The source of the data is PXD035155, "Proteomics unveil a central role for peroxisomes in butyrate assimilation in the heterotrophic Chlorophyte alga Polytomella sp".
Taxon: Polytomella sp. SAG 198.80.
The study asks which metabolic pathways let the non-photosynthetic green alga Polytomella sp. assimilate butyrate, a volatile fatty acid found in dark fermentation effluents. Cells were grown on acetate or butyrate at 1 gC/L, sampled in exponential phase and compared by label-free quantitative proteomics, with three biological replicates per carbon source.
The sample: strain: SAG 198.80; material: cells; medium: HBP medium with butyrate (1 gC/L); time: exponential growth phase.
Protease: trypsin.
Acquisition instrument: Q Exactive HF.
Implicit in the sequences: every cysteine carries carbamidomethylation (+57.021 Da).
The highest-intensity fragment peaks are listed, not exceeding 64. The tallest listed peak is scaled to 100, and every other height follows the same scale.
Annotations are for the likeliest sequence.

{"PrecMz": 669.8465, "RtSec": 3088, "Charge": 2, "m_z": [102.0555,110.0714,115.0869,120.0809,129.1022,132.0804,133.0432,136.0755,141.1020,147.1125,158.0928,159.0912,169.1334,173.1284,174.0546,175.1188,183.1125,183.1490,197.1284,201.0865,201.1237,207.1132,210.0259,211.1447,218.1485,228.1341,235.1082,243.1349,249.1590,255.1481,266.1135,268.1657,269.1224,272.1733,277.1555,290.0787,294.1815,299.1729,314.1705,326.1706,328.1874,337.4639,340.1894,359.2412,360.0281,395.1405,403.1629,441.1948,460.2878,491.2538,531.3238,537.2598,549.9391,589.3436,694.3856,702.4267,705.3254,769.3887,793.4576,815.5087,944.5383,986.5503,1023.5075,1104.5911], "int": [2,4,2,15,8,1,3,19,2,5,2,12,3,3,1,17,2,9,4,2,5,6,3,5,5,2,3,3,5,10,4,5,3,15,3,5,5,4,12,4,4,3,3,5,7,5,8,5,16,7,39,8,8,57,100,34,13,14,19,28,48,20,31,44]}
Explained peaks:
ion	m/z
y1 +R	175.1188
y2 +P	272.1733
y5 +GFL	589.3436
y6 +L	702.4267
y7 +L	815.5087
y8 +E	944.5383
y9 +C	1104.5911
b2 +AY	235.1082
b3 +C	395.1405
y1-NH3	158.0928
y2-NH3	255.1481
a2	207.1132
int LP-CO	183.1490
int LP	211.1447
int EL	243.1349
int CE	290.0787
int CEL	403.1629
imm. E	102.0555
imm. F	120.0809
imm. C(cam)	133.0432
imm. Y	136.0755
Candidates: {"AYCELLGFLPR": 0.99}
Mods: only the fixed ones
Chemical formula: C62H95N15O16S
Precursor mass error: -1.3 ppm
Backbone bonds with an ion: 7 of 10
Protein: Uncharacterized protein (PPAR00522_LOCUS12472, A0A7S0UZZ1)
Residues: 41-51
Residues whose order the peaks leave open: A1-Y2, G7-L9
Likely co-fragmented peptide: VDVLYEGPLDDVYATAIR, 3+, precursor 670.35. Ions: b3 314.1705, y3 359.2412, y4 460.2878, y5 531.3238, y6 694.3856, y7 793.4576, y9 1023.5075